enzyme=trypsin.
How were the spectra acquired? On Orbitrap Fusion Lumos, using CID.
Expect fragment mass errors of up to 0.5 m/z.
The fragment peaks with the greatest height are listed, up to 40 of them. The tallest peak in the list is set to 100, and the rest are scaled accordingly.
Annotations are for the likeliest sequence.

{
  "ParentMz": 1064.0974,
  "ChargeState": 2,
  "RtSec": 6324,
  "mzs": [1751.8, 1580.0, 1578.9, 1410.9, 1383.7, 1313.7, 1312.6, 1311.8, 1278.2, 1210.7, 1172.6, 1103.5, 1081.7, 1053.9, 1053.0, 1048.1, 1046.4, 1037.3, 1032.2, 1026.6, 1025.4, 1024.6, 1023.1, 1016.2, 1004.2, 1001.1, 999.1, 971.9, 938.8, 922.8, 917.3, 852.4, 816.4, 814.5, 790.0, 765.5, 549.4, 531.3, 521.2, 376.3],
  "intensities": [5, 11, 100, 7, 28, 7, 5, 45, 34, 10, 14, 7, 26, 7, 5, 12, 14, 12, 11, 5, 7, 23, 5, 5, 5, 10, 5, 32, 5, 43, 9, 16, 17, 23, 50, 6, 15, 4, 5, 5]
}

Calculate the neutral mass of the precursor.
2126.180 Da, obtained as 2 × (m/z − 1.00728).

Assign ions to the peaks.
376.3 (y1), 521.2 (a5), 531.3 (b5-H2O), 549.4 (b5), 790.0 (y13++), 814.5 (y5), 816.4 (b8), 917.3 (b9), 1024.6 (y7), 1025.4 (y7 isotope), 1046.4 (b10), 1081.7 (y8), 1103.5 (b11), 1172.6 (a12), 1210.7 (y9), 1311.8 (y10), 1312.6 (y10 isotope), 1313.7 (b13), 1410.9 (y11), 1578.9 (y13), 1580.0 (y13 isotope), 1751.8 (b17)

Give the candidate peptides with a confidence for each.
YSQAVPAVTEGPIPEVLK[+229.1629] (prob. 99%)

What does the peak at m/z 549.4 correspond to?
At m/z 549.4: b5, corresponding to the first 5 residues (YSQAV), charge 1+.

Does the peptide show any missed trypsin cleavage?
None present.